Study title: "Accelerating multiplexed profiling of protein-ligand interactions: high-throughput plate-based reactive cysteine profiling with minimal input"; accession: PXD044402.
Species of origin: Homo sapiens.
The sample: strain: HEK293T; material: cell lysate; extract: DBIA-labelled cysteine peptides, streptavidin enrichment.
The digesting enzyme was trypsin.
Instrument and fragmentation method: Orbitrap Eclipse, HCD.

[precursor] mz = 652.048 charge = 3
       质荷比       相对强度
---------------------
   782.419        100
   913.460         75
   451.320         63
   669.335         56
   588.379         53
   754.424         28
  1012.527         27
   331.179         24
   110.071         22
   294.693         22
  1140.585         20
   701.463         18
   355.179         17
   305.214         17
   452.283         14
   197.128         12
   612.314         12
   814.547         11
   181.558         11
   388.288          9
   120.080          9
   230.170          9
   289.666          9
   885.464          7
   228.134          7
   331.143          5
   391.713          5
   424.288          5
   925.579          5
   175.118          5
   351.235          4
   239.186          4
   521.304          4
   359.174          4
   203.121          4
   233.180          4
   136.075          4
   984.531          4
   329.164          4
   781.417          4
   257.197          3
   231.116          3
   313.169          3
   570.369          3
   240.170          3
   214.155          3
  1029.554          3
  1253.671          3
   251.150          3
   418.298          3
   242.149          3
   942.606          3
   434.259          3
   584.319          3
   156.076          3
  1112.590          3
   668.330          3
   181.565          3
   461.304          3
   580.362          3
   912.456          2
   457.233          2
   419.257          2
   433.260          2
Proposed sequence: [+304.2071]-FC[+57.0215]GLMVQLLHK[+304.2071]
Confidence: almost certain, 99%
Also possible: none
Mods: a TMTpro tag on the N-terminus, carbamidomethylation on C2 and a TMTpro tag on K11
Molecular formula: C77[13C]14H150N18[15N]4O20S2
Theoretical neutral mass: 1953.1189 Da
Cleavages seen: 10 of 10
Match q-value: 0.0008
Precursor neutral mass: 1953.122 Da
Assigned peaks: 110.071 (immonium H) | 120.080 (immonium F) | 203.121 (int. MV-CO) | 214.155 (int. QL-CO) | 228.134 (int. VQ) | 231.116 (int. MV) | 242.149 (int. QL) | 251.150 (int. LH) | 294.693 (y2^2) | 305.214 (cleaved tag) | 331.143 (int. C[+57.0215]GL) | 351.235 (y3^2) | 359.174 (int. MVQ) | 424.288 (a1) | 451.320 (y1) | 452.283 (b1) | 570.369 (y2-H2O) | 584.319 (a2) | 588.379 (y2) | 612.314 (b2) | 669.335 (b3) | 701.463 (y3) | 754.424 (a4) | 782.419 (b4) | 814.547 (y4) | 885.464 (a5) | 913.460 (b5) | 925.579 (y5-NH3) | 942.606 (y5) | 984.531 (a6) | 1012.527 (b6) | 1112.590 (a7) | 1140.585 (b7) | 1253.671 (b8)